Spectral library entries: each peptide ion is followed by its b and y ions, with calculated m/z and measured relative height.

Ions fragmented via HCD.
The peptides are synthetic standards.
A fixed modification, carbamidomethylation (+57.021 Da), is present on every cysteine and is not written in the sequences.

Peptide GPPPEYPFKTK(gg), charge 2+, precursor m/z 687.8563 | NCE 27
	1220.631 = 100 <y9>
	1123.578 = 72 <y8>
	1114.557 = 3 <b10>
	1026.526 = 6 <y7>
	1013.509 = 4 <b9>
	897.483 = 17 <y6>
	734.420 = 42 <y5>
	659.346 = 15 <y10²⁺>
	641.293 = 13 <b6>
	637.367 = 3 <y4>
	610.819 = 92 <y9²⁺>
	562.293 = 5 <y8²⁺>
	490.298 = 6 <y3>
	478.230 = 3 <b5>
	362.203 = 9 <y2>
	349.187 = 1 <b4>
	261.156 = 7 <y1>
	252.134 = 20 <b3>
	155.081 = 60 <b2>

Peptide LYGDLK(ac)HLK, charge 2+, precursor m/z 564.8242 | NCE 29
	1015.557 = 20 <y8>
	982.536 = 4 <b8>
	852.494 = 100 <y7>
	795.472 = 7 <y6>
	680.445 = 14 <y5>
	567.361 = 8 <y4>
	508.282 = 42 <y8²⁺>
	449.203 = 3 <b4>
	426.751 = 15 <y7²⁺>
	398.240 = 3 <y6²⁺>
	397.256 = 9 <y3>
	334.176 = 11 <b3>
	277.155 = 15 <b2>
	260.197 = 3 <y2>
	147.113 = 13 <y1>

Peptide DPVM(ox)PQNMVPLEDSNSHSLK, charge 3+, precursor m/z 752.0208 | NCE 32
	1570.753 = 2 <y14>
	1226.601 = 100 <y11>
	1129.548 = 14 <y10>
	1028.454 = 11 <b9>
	1016.464 = 30 <y9>
	929.386 = 28 <b8>
	898.436 = 4 <y16²⁺>
	887.422 = 19 <y8>
	798.345 = 59 <b7>
	772.395 = 13 <y7>
	684.302 = 8 <b6>
	663.338 = 3 <y12²⁺>
	613.804 = 36 <y11²⁺>
	571.320 = 7 <y5>
	484.288 = 6 <y4>
	459.191 = 24 <b4>
	347.229 = 7 <y3>
	312.155 = 12 <b3>
	213.087 = 4 <b2>
	147.113 = 10 <y1>

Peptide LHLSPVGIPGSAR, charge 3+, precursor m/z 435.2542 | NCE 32
	817.493 = 4 <b8>
	704.409 = 28 <b7>
	657.368 = 4 <y7>
	647.388 = 2 <b6>
	548.319 = 3 <b5>
	487.262 = 100 <y5>
	451.266 = 19 <b4>
	390.210 = 38 <y4>
	364.234 = 13 <b3>
	333.188 = 6 <y3>
	274.663 = 1 <b5²⁺>
	251.150 = 19 <b2>
	246.156 = 2 <y2>
	244.135 = 55 <y5²⁺>
	175.119 = 13 <y1>

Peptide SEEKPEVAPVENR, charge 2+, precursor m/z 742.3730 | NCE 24
	1010.527 = 100 <y9>
	870.420 = 7 <b8>
	799.383 = 7 <b7>
	685.363 = 13 <y6>
	634.336 = 20 <y11²⁺>
	614.326 = 13 <y5>
	569.814 = 13 <y10²⁺>
	474.219 = 7 <b4>
	346.124 = 20 <b3>
	217.082 = 13 <b2>